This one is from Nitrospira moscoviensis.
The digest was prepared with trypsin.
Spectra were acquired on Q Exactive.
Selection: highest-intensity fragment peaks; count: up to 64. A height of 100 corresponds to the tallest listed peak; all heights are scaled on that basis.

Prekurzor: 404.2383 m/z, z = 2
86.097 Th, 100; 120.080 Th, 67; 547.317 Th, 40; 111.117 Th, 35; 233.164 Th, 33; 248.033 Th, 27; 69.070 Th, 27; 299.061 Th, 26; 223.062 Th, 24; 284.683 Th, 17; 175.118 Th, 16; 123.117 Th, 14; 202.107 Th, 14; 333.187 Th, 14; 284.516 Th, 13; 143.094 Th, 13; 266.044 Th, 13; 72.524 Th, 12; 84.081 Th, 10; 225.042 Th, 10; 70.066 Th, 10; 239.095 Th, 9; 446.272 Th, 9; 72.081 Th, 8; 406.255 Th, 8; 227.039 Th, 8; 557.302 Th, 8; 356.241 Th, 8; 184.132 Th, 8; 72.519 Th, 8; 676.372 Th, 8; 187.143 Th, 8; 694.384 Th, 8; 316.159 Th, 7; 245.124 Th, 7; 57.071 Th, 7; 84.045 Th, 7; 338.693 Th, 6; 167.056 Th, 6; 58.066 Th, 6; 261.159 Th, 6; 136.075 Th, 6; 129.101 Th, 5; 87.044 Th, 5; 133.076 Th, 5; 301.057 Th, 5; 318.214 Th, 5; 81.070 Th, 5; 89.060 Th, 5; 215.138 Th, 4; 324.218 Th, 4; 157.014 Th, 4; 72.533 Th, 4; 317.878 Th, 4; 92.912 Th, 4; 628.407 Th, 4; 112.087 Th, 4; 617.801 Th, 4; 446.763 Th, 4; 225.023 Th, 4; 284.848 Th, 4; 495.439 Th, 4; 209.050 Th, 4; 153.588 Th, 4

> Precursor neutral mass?
The value is 806.462 Da, the product of (m/z − 1.00728) and 2.

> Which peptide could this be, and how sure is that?
LFTIASR, near certain, 99%

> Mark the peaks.
immonium L/I = 86.097, immonium F = 120.080, y5 = 547.317, a2 = 233.164, y1 = 175.118, y3 = 333.187, y4 = 446.272, y6-H2O = 676.372, int. TI-CO = 187.143, y6 = 694.384, y3-NH3 = 316.159, y2-NH3 = 245.124, y6-H2O 2+ = 338.693, b2 = 261.159, int. TI = 215.138, immonium R-NH3 = 112.087

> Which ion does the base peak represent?
m/z 86.097 = immonium L/I; the immonium ion of leucine or isoleucine.

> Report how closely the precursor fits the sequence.
Calculation gives m/z 404.2398, hence an error of -3.7 ppm.